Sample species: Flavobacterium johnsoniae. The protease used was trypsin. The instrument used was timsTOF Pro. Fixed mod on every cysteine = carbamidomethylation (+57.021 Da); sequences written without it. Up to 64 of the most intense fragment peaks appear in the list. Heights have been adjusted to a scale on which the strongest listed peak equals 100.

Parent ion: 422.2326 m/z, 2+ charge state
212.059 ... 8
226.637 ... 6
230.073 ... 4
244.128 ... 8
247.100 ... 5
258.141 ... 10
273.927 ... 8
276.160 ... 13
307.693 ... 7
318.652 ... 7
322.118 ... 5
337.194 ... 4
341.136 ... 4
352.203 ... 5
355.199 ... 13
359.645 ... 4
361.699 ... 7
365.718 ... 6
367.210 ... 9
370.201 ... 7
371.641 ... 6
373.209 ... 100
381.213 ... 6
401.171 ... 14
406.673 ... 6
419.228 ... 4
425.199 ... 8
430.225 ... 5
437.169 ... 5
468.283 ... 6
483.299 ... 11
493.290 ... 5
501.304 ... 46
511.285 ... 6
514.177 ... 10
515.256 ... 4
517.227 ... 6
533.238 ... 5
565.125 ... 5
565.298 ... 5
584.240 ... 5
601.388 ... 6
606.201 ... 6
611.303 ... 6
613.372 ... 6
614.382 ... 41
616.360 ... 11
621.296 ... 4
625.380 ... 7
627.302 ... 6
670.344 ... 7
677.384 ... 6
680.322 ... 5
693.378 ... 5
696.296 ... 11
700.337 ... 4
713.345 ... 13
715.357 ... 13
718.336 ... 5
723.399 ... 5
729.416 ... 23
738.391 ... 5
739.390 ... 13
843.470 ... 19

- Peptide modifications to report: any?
  The answer is no.

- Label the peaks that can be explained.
  276.160: y_2 +EK | 373.209: y_3 +P | 501.304: y_4 +K | 614.382: y_5 +L | 307.693: y_5^2+ | 729.416: y_6 +D | 230.073: b_2 +ND | 258.141: y_2-H2O | 355.199: y_3-H2O | 483.299: y_4-H2O | 680.322: b_6-NH3 | 468.283: LKPE internal

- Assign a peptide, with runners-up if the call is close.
  1. NDLKPEK, secure

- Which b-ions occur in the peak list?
  b2.

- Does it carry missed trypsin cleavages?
  No missed sites.

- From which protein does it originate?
  TonB-dependent receptor (BKM63_05710, A0A1J7CLE5), residues 511 to 517; the same sequence is also encoded elsewhere (other genes: 1).